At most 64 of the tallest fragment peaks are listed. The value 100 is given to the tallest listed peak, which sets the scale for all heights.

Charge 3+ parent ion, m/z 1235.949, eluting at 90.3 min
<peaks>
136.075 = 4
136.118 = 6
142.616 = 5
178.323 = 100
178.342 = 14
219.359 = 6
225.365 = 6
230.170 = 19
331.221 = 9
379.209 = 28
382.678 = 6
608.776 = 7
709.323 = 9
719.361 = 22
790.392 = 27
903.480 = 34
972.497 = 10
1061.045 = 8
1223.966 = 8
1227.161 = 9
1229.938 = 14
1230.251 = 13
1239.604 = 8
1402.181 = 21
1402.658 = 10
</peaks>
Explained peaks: y3 +FGR 379.209, y7 709.323, y15 2+ 972.497, y23 2+ 1402.181, b1 +(tmt)-T 331.221, b4 +C(cam)ID 719.361, b5 +A 790.392, b6 +L 903.480, prec-H2O 3+ 1229.938, cleaved tag 230.170
Top hit: (tmt)-TC(cam)IDALPLTMNSSEK(tmt)QETVC(cam)IFGTGDFGR (90%)
Modifications: a TMT 6/10/11-plex tag on the N-terminus, carbamidomethylation on C2, a TMT 6/10/11-plex tag on K15 and carbamidomethylation on C20; Formula: C153[13C]8H259N39[15N]2O52S3; Intensity explained: 48%; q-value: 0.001; Taxon: Homo sapiens; Precursor neutral mass: 3704.825 Da

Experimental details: The sample is from Homo sapiens. Conditions of this sample: material: cultured cells. Digestion of the proteins employed trypsin. The spectra come from Orbitrap Fusion Lumos, and fragmentation was by HCD.